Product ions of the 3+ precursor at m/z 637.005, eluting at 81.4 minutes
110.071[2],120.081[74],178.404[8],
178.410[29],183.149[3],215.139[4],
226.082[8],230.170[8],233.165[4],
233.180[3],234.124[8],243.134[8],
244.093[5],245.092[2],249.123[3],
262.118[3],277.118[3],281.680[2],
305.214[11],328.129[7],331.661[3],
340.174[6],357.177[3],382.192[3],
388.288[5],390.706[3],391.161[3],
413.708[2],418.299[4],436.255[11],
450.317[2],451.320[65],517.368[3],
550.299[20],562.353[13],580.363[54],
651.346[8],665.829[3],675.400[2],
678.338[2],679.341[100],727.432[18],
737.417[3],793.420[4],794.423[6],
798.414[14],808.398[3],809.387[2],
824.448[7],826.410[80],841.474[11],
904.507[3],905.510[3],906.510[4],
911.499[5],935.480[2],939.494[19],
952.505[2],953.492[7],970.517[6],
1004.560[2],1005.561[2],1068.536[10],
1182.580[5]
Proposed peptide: [TMTpro]-MNEFLENFEK[TMTpro], probability 99%
Mods: a TMTpro tag on the N-terminus and a TMTpro tag on K10
Formula: C74[13C]14H135N15[15N]4O25S
Share of listed intensity explained: 82%
Fragment assignments: 679.341: b3+ | 826.410: b4+ | 120.081: immonium F | 451.320: y1+ | 580.363: y2+ | 550.299: b2+ | 939.494: b5+ | 727.432: y3+ | 798.414: a4+ | 562.353: y2-H2O+ | 436.255: b1+ | 841.474: y4+ | 305.214: intact tag | 1068.536: b6+ | 651.346: a3+ | 243.134: LE internal | 234.124: NF-CO internal | 226.082: NE-H2O internal | 953.492: y5-NH3+ | 824.448: y4-NH3+ | 970.517: y5+ | 1182.580: b7+ | 244.093: NE internal | 911.499: a5+ | 215.139: LE-CO internal | 391.161: NEF internal | 249.123: EF-CO internal | 277.118: EF internal | 262.118: NF internal | 808.398: b4-H2O+ | 357.177: LEN internal | 809.387: b4-NH3+ | 952.505: y5-H2O+ | 281.680: y2-H2O++

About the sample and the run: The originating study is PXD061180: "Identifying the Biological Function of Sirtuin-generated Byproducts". Organism: Homo sapiens. Experimental condition: strain: HCT116; material: cell lysate; extract: soluble fraction after 48-58 °C heat gradient; multiplexed treatments: water control, O-acetyl-ADP-ribose, ADP-ribose, nicotinamide, NAD, AMP (1 mM each). The enzyme used for digestion was trypsin. Instrument: Orbitrap Fusion Lumos; fragmentation: HCD.